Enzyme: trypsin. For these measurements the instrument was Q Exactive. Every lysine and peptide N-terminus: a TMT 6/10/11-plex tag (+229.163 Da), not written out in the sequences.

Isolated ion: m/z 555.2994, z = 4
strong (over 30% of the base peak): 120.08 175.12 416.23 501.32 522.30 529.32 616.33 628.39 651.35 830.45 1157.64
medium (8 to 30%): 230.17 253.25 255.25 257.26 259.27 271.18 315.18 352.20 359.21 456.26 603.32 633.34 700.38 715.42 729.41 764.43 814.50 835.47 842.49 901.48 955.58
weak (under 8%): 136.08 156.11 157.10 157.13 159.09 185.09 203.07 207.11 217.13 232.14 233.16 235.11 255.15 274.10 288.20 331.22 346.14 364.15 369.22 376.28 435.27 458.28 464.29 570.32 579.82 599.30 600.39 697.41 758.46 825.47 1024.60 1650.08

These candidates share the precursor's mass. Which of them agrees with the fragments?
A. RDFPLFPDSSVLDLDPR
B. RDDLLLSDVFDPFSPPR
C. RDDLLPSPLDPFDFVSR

Choice B, RDDLLLSDVFDPFSPPR. Matched b and y fragment ions: 1 for A, 10 for B and 4 for C.

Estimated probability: 0.99
Matched peaks: 120.08 (F immonium) | 175.12 (y1) | 230.17 (tag ion) | 255.15 (y2-NH3) | 352.20 (y3-NH3) | 369.22 (y3) | 456.26 (y4) | 570.32 (b8-H2O^2) | 599.30 (b3-NH3) | 603.32 (y5) | 616.33 (b3) | 700.38 (y6) | 729.41 (b4) | 814.50 (a5) | 825.47 (b5-NH3) | 842.49 (b5) | 955.58 (b6) | 1024.60 (b7-H2O) | 1157.64 (b8)
Apparently also in the isolation window: EGLVSDAIESFIR (3+, m/z 555.64): 288.20 (y2) | 416.23 (b2) | 435.27 (y3) | 522.30 (y4) | 529.32 (b3) | 628.39 (b4) | 651.35 (y5) | 715.42 (b5) | 764.43 (y6) | 830.45 (b6) | 835.47 (y7) | 901.48 (b7)